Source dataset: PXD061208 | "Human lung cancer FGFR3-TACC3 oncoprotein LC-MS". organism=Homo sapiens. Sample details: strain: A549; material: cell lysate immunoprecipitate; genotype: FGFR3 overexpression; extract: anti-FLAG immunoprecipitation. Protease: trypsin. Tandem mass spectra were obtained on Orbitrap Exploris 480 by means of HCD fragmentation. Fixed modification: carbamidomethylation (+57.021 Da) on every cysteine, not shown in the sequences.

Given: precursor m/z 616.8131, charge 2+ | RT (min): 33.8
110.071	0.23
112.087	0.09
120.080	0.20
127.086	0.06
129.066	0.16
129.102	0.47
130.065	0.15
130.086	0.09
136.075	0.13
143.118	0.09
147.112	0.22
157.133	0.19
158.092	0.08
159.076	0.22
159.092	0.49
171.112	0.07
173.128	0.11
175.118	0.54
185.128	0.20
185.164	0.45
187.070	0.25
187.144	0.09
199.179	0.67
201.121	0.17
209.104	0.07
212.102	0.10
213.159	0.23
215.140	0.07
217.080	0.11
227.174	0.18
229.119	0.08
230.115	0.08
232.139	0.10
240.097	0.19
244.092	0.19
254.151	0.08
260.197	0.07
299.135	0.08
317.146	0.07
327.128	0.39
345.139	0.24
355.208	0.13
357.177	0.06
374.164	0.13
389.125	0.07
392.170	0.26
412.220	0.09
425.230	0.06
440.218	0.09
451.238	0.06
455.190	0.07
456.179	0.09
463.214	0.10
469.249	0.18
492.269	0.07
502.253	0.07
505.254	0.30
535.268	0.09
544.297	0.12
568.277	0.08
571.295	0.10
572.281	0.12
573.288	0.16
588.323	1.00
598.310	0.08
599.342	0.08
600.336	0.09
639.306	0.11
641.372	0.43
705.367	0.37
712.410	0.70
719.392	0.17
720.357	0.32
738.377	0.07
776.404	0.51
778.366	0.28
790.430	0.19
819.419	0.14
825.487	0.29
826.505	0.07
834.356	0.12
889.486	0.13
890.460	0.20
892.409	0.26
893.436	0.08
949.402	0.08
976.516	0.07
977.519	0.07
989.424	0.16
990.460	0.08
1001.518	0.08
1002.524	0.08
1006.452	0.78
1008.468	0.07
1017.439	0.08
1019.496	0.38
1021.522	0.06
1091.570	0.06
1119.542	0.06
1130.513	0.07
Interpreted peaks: 175.118 is y1; 232.139 is y2; 392.170 is y3; 505.254 is y4; 778.366 is y6; 892.409 is y7; 1006.452 is y8; 1119.542 is y9; 227.174 is b2; 158.092 is y1-NH3; 989.424 is y8-NH3; 199.179 is a2; 112.087 is imm. R-NH3
Assignment: LINNCLICGR
Posterior probability: 99%
Lower-ranked matches: nothing close
PTMs: only the fixed ones
Elemental formula: C50H89N17O15S2
Calculated monoisotopic mass: 1231.6165 Da
Matched intensity: 21%
Bond coverage: 8 of 9
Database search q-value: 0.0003
Source protein: Activating signal cointegrator 1 (TRIP4, Q15650)
Protein positions: 180-189